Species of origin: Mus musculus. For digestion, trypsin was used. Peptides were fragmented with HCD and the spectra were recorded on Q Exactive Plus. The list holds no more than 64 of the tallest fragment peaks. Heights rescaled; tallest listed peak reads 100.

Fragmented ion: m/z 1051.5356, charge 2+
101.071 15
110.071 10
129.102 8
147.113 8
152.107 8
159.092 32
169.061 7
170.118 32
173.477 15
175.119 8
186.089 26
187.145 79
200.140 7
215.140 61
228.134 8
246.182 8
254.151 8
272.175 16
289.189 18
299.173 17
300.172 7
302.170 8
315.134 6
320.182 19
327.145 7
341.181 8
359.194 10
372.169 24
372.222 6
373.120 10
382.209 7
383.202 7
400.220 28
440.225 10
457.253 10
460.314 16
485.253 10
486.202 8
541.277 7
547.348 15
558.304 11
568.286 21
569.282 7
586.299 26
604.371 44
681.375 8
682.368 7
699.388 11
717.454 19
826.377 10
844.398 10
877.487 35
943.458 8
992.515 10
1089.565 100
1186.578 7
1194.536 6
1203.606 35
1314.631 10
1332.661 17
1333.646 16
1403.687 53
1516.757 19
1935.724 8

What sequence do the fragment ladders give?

The 2+ precursor ion, m/z 1051.5356, has neutral mass 2101.057 Da.

The y series is read from the C-terminus and starts from water plus a proton (19.018):
y1 147.113: +128.095 = K
y2 246.182: +99.069 = V
y? 460.314: +214.132 = a gap consistent with L/I + T
y? 547.348: +87.034 = S
y? 604.371: +57.023 = G
y? 717.454: +113.083 = L/I
y? 877.487: +160.033 = C(+57.02)
y? 992.515: +115.028 = D
y? 1089.565: +97.050 = P
y? 1203.606: +114.041 = N
y? 1332.661: +129.055 = E
y? 1403.687: +71.026 = A
y? 1516.757: +113.070 = L/I
Interval from the last y ion to the full peptide (MH+): 585.31 = an unassigned stretch

b series, read from the N-terminus, beginning at a proton (1.007):
b2 215.140: +214.133 = a gap consistent with L/I + T
b4 400.220: +185.080 = a gap consistent with A + N, or G + Q
b5 586.299: +186.079 = W
b6 699.388: +113.089 = L/I

That gives <214.133><185.080>WLAENPDC(+57.02)LGS<214.132>VK; these steps do not settle the rest. L = Leu or Ile.

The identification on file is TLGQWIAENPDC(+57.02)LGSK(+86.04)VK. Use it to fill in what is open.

- TL: calculated 214.132, observed 214.133
- GQ: calculated 185.080, observed 185.080
- K(+86.04): calculated 214.132, observed 214.132
The whole peptide comes to 2101.051 Da, against 2101.057 measured.

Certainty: 90%
Peak annotations:
  101.071 immonium Q
  129.102 y1-H2O
  147.113 y1
  159.092 immonium W
  186.089 GQ internal
  187.145 a2
  215.140 b2
  246.182 y2
  254.151 b3-H2O
  272.175 WI-CO internal
  299.173 LGQ internal
  300.172 WI internal
  302.170 SK(+86.04) internal
  341.181 GSK(+86.04)-H2O internal
  359.194 GSK(+86.04) internal
  372.169 GQW internal
  372.222 a4
  373.120 PDC(+57.02) internal
  382.209 b4-H2O
  400.220 b4
  460.314 y3
  485.253 LGQW internal
  486.202 PDC(+57.02)L internal
  547.348 y4
  558.304 a5
  568.286 b5-H2O
  586.299 b5
  604.371 y5
  681.375 b6-H2O
  699.388 b6
  717.454 y6
  877.487 y7
  992.515 y8
  1089.565 y9
  1186.578 y10-NH3
  1203.606 y10
  1314.631 y11-H2O
  1332.661 y11
  1403.687 y12
  1516.757 y13